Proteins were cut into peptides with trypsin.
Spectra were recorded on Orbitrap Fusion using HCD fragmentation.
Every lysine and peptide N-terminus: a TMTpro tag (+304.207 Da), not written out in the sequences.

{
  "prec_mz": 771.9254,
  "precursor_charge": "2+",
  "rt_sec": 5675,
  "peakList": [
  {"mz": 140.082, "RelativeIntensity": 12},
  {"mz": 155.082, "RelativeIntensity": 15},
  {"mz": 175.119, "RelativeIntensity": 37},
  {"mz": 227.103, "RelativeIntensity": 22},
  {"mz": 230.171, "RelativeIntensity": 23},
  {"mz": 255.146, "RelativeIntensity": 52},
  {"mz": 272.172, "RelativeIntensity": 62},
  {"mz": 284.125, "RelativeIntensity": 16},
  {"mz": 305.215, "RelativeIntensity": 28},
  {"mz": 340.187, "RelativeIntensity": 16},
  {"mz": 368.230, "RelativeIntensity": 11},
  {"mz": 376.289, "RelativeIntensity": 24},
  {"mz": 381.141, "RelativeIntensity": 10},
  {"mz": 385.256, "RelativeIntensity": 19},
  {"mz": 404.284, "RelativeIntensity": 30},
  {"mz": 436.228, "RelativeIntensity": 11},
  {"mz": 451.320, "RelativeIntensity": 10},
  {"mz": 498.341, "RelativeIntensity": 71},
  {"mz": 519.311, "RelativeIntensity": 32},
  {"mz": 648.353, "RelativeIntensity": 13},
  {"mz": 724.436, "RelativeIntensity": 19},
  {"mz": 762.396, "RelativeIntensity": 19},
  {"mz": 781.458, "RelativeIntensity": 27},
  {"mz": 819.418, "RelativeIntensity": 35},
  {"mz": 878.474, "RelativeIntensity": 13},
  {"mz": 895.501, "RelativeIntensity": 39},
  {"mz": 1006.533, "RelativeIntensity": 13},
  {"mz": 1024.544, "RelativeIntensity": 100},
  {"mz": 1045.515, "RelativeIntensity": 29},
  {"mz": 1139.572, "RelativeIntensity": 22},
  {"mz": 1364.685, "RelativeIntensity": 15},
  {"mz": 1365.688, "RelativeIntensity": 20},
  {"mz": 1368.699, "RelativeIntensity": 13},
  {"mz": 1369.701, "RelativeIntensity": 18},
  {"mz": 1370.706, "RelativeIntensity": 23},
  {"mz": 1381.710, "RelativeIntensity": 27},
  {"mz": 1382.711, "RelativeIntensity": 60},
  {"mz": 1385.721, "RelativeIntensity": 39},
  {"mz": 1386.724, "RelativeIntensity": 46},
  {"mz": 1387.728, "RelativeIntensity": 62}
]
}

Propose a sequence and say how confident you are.
VDENGPELLPR - secure, 99%

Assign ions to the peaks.
y1	175.119
y2	272.172
y3	385.256
y4	498.341
y6	724.436
y7	781.458
y8	895.501
y9	1024.544
y10	1139.572
b1	404.284
b2	519.311
b3	648.353
b4	762.396
b5	819.418
b7	1045.515
y2-NH3	255.146
y3-NH3	368.230
y8-NH3	878.474
y9-H2O	1006.533
a1	376.289
internal-GP	155.082
internal-PE	227.103
internal-GPE	284.125
internal-PEL	340.187
whole tag	305.215